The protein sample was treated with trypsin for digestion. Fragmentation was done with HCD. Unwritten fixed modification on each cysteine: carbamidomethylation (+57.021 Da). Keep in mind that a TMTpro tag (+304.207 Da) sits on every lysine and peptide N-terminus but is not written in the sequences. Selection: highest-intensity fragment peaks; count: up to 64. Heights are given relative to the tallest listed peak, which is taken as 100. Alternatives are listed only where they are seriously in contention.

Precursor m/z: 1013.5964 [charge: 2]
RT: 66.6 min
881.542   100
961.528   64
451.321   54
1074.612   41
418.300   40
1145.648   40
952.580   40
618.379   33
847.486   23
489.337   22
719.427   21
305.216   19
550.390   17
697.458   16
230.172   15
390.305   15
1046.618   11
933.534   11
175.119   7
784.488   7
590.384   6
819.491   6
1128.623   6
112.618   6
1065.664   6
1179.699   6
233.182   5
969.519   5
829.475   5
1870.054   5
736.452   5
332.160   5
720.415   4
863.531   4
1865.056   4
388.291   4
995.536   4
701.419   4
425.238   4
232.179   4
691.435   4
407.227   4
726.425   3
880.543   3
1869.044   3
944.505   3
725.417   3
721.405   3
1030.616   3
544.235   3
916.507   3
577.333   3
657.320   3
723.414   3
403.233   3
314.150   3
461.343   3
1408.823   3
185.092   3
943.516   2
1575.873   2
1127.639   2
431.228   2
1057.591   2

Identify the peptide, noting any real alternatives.
LAETQNIAPSFVK - 0.99

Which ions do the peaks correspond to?
451.321	y1 +K
550.390	y2 +V
697.458	y3 +F
784.488	y4 +S
881.542	y5 +P
952.580	y6 +A
1065.664	y7 +I
1179.699	y8 +N
1408.823	y10 +TQ
418.300	b1 +L
489.337	b2 +A
618.379	b3 +E
719.427	b4 +T
847.486	b5 +Q
961.528	b6 +N
1074.612	b7 +I
1145.648	b8 +A
1575.873	b12
863.531	y5-H2O
701.419	b4-H2O
829.475	b5-H2O
943.516	b6-H2O
944.505	b6-NH3
1057.591	b7-NH3
1127.639	b8-H2O
1128.623	b8-NH3
390.305	a1
461.343	a2
590.384	a3
691.435	a4
819.491	a5
933.534	a6
1046.618	a7
185.092	int. PS
314.150	int. PSF-H2O
332.160	int. PSF
431.228	int. PSFV
305.216	tag ion

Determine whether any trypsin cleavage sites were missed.
No.

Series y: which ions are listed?
y1, y2, y3, y4, y5, y6, y7, y8 and y10.

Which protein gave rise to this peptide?
ATP-dependent zinc metalloprotease YME1L1 (YME1L1, Q96TA2), residues 225 to 237.